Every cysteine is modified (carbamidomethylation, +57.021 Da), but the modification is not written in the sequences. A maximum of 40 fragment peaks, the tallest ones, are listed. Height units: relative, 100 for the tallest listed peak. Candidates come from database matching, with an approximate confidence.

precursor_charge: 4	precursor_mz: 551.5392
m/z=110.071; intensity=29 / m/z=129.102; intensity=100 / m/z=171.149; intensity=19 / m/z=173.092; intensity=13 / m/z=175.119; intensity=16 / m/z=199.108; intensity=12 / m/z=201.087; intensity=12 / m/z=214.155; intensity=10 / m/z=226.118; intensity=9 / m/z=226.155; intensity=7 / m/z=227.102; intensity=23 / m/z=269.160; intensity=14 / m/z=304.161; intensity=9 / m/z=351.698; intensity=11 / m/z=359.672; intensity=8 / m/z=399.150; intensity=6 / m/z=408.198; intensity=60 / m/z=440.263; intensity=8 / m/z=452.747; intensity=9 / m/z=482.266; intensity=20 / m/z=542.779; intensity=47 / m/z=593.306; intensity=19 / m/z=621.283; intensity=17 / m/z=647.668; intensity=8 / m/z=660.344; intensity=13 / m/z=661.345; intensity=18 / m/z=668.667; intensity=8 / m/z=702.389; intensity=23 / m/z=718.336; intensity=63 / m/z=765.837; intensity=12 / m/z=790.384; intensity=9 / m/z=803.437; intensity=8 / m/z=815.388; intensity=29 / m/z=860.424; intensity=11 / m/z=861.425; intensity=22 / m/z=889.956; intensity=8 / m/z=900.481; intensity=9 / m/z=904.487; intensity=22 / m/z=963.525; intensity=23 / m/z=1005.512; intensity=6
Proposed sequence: KAPEPPKTDKPGAAPPSTEER (prob. 0.90)
Modifications: none
Formula: C95H155N27O33
Matched intensity: 31%
Cleavages seen: 7 of 20
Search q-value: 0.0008
Taxon: Homo sapiens
Order taken from the database: K1-A2, P3-E4, P5-A14, S17-E19
Peak assignments: 718.336 is y6, 408.198 is y7(2+), 815.388 is y7, 593.306 is y17(3+), 621.283 is y5, 175.119 is y1, 304.161 is y2, 226.118 is PGA internal, 359.672 is y6(2+), 668.667 is y19(3+)

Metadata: The biological material was derived from Homo sapiens. Digestion: trypsin. Which fragmentation method? HCD.